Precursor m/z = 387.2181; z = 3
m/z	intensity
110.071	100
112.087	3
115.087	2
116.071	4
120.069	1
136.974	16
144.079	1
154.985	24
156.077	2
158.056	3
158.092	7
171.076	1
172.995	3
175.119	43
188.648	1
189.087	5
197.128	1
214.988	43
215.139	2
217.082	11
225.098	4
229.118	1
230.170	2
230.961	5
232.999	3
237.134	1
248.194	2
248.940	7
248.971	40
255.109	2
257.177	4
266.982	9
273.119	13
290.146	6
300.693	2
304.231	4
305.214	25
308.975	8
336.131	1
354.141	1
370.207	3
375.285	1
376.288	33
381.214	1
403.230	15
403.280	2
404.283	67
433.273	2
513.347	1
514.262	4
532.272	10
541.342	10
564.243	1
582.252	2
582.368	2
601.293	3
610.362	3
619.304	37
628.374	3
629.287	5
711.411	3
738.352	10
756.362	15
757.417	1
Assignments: 110.071 H immonium | 112.087 R-NH3 immonium | 158.092 y1-NH3 | 175.119 y1 | 189.087 SE-CO internal | 217.082 SE internal | 225.098 HS internal | 229.118 ID internal | 273.119 y2-NH3 | 290.146 y2 | 305.214 cleaved tag | 336.131 HSE-H2O internal | 354.141 HSE internal | 370.207 b4-H2O++ | 376.288 a1 | 381.214 prec-H2O+++ | 403.230 y3 | 404.283 b1 | 513.347 a2 | 514.262 y4-H2O | 532.272 y4 | 541.342 b2 | 601.293 y5-H2O | 610.362 b3-H2O | 619.304 y5 | 628.374 b3 | 738.352 y6-H2O | 756.362 y6 | 757.417 b4
Rank 1: (+304.21)-VHSEIDR, 99%
Modifications: a TMTpro tag on the N-terminus
Formula: C43[13C]7H83N13[15N]2O16
Monoisotopic mass: 1158.6318 Da
Precursor mass error: +0.6 ppm
Precursor neutral mass: 1158.632 Da

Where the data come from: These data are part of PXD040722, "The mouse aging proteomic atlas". Species: Mus musculus. Peptides were produced with trypsin as the protease. MS instrument: Orbitrap Fusion Lumos.